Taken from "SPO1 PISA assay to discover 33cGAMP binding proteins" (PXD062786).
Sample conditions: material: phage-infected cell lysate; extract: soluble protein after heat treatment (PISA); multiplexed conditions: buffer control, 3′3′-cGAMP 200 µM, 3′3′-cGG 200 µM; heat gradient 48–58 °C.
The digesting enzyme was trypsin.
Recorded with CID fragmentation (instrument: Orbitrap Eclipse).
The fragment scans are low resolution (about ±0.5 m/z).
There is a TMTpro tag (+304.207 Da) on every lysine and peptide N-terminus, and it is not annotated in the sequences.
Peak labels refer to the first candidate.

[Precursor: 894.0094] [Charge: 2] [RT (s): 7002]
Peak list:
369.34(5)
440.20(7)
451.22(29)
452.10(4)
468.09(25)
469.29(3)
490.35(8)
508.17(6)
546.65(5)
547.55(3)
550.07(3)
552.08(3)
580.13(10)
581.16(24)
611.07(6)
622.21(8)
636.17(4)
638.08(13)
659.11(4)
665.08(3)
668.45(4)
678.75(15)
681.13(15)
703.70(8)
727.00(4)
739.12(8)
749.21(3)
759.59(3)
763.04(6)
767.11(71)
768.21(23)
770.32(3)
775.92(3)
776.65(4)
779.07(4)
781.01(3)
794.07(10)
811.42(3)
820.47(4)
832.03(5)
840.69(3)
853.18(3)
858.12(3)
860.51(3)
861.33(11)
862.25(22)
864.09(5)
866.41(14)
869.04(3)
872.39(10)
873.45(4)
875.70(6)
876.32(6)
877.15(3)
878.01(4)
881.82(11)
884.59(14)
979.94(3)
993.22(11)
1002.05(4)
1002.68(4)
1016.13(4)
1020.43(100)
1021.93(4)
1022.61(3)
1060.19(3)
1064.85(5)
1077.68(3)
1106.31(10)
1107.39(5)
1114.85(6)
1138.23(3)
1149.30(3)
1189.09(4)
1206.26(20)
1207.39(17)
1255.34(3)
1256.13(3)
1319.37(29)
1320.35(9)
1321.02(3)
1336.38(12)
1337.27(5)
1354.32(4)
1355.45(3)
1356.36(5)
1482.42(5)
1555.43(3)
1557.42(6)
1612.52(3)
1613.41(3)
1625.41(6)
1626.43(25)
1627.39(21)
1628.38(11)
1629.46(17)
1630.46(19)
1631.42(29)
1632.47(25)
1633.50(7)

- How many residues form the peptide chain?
  The peptide has 10 residues.

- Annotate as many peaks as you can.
  y1 +K: 451.22
y2 +E: 580.13
y3 +T: 681.13
y4 +L: 794.07
y6 +PE: 1020.43
y7 +E: 1149.30
y8 +G: 1206.26
y9 +L: 1319.37
b1 +Y: 468.09
b2 +L: 581.16
b3 +G: 638.08
b4 +E: 767.11
b5 +P: 864.09
b6 +E: 993.22
b7 +L: 1106.31
b9 +TE: 1336.38
b4-H2O: 749.21
a4: 739.12
parent-H2O++: 884.59
y1 iso1: 452.10
b1 iso1: 469.29
b4 iso1: 768.21
b7 iso1: 1107.39
y9 iso1: 1320.35
b9 iso1: 1337.27

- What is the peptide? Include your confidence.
  YLGEPELTEK
Assignment confidence: secure, 99%

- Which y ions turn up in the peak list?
  y1, y2, y3, y4, y6, y7, y8 and y9.

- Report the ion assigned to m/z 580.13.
  The signal at m/z 580.13 corresponds to y2, namely the last 2 residues (EK), charge 1+.

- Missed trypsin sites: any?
  Missed cleavages: none.

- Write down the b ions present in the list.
  b1, b2, b3, b4, b5, b6, b7 and b9.